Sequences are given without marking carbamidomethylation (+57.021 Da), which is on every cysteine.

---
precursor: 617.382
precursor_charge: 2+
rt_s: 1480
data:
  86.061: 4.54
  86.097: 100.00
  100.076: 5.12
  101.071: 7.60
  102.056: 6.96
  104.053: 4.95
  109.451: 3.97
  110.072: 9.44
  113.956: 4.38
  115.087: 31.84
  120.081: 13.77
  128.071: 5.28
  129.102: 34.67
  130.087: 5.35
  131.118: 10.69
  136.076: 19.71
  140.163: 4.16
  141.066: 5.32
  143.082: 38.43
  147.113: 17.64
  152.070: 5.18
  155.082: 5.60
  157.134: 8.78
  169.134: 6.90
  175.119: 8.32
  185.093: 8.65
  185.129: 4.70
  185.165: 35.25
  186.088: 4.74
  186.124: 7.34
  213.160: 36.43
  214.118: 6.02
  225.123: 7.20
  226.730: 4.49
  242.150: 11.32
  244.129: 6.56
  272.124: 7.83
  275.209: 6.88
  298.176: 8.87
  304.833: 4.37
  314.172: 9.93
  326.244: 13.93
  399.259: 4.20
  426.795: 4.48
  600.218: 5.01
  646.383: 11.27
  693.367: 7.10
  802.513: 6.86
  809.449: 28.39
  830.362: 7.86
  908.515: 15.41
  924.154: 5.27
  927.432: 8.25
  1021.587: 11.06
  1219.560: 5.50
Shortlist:
* VLLVYGGGSIKK - confident, 99%
Modified residues: none; Elemental formula: C58H100N14O15; Theoretical neutral mass: 1232.7493 Da; Share of listed intensity explained: 50%; Bonds covered: 6 of 11; Taxon: Anaerostipes caccae; Measured neutral mass: 1232.749 Da
Ion assignments:
ion	m/z
Imm-L/I	86.10
b2	213.16
a2	185.17
y1-H2O	129.10
y8	809.45
Imm-Y	136.08
y1	147.11
y9	908.52
b3	326.24
y7	646.38
y10	1021.59
y2	275.21
y1-NH3	130.09

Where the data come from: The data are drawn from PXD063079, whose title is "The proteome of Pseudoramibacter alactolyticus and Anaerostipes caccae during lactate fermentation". The study's record names Anaerostipes caccae and Pseudoramibacter alactolyticus. Sample details: material: cells; time: mid-exponential phase. Peptides were produced with trypsin as the protease. Mass spectrometer Q Exactive, fragmentation HCD.